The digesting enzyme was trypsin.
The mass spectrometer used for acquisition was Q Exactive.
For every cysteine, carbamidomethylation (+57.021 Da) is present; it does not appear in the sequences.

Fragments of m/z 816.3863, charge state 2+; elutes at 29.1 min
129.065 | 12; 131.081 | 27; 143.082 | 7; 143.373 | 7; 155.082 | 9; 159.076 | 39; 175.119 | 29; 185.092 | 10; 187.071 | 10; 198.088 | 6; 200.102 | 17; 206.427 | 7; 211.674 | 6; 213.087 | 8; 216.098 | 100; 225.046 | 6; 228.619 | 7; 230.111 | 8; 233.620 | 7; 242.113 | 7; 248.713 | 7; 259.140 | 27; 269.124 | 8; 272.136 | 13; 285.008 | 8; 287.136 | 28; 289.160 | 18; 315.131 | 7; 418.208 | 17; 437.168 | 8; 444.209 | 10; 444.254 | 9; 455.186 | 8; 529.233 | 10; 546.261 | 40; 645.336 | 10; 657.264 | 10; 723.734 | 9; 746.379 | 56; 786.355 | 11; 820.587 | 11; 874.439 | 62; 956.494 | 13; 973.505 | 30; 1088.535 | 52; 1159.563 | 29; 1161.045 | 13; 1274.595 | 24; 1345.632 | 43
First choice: SAGAADADVQTVQENR
Match probability: 99%
Close rivals: n/a
PTMs: none
Chemical formula: C64H106N22O28
Monoisotopic mass: 1630.7547 Da
Precursor error: +2.1 ppm
Bond coverage: 14 of 15
Measured neutral mass: 1630.758 Da
Order taken from the database: S1-A2
Matched peaks: y1 175.119, y2 289.160, y3 418.208, y4 546.261, y5 645.336, y6 746.379, y7 874.439, y8 973.505, y9 1088.535, y10 1159.563, y11 1274.595, y12 1345.632, b2 159.076, b3 216.098, b4 287.136, y2-NH3 272.136, y4-NH3 529.233, b3-H2O 198.088, b4-H2O 269.124, b6-H2O 455.186, a2 131.081, a4 259.140, internal-AG 129.065, internal-AA 143.082, internal-AD 187.071, internal-AGA 200.102, internal-QT 230.111, internal-GAAD 315.131, internal-DVQT 444.209